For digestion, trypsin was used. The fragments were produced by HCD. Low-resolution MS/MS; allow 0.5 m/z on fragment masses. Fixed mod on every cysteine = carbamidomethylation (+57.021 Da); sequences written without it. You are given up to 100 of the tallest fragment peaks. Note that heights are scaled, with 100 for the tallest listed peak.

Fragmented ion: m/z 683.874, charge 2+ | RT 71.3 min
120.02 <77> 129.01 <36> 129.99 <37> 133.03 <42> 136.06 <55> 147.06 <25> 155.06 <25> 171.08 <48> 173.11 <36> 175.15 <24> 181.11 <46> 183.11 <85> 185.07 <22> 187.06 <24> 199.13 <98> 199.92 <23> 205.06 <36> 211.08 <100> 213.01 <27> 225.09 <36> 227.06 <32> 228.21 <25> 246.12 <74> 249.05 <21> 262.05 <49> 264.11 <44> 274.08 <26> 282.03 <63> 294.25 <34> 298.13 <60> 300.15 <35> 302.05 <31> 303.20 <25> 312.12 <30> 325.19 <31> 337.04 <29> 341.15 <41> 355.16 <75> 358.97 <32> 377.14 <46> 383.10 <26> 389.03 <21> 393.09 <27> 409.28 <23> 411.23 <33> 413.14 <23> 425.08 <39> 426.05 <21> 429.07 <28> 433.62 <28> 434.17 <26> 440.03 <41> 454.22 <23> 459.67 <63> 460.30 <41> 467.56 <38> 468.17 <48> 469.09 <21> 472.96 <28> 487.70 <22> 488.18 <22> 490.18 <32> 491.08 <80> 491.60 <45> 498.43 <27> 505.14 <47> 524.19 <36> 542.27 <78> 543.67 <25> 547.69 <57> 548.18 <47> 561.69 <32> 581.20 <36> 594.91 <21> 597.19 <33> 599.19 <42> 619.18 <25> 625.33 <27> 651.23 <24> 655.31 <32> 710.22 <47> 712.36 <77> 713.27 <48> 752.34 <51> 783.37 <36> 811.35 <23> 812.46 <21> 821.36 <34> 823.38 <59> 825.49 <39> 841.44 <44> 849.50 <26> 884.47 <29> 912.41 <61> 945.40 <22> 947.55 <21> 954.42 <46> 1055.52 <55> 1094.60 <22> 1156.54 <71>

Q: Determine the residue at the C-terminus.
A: That is leucine or isoleucine (L/I).

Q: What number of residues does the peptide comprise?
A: 12 residues.

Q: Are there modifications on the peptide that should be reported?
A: No, none.

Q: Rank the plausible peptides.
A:
  LPTTLELGHCII [near certain, 99%]

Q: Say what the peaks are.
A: 183.11 = a2 | 211.08 = b2 | 312.12 = b3 | 413.14 = b4 | 524.19 = y4-H2O | 542.27 = y4 | 599.19 = y5 | 655.31 = b6 | 712.36 = y6 | 825.49 = b8 | 841.44 = y7 | 954.42 = y8 | 1055.52 = y9 | 1156.54 = y10

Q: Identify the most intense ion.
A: What appears at m/z 211.08 is b2, namely the first 2 residues (LP), charge 1+.

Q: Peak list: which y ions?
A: y4, y5, y6, y7, y8, y9 and y10.

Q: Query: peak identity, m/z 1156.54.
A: mz=1156.54; ion=y10; description=the last 10 residues (TTLELGHCII), charge 1+